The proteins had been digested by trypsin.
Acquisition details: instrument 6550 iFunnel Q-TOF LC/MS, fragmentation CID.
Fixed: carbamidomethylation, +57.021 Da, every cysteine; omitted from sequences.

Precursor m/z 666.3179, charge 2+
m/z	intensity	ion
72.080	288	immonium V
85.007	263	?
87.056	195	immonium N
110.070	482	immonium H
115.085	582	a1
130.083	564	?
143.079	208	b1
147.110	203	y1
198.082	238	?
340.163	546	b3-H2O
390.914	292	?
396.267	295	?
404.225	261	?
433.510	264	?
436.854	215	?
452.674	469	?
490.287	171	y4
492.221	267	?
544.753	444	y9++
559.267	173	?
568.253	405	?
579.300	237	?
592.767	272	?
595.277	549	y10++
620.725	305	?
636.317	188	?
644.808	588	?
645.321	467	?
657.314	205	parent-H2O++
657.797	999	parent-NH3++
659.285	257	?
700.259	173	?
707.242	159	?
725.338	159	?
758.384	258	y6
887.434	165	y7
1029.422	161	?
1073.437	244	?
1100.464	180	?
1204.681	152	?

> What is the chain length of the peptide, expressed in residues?
A total of 11 residues.

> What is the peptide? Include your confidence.
(carb)-VTNSEHMTELK
Match probability: 90%

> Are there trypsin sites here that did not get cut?
Zero missed sites.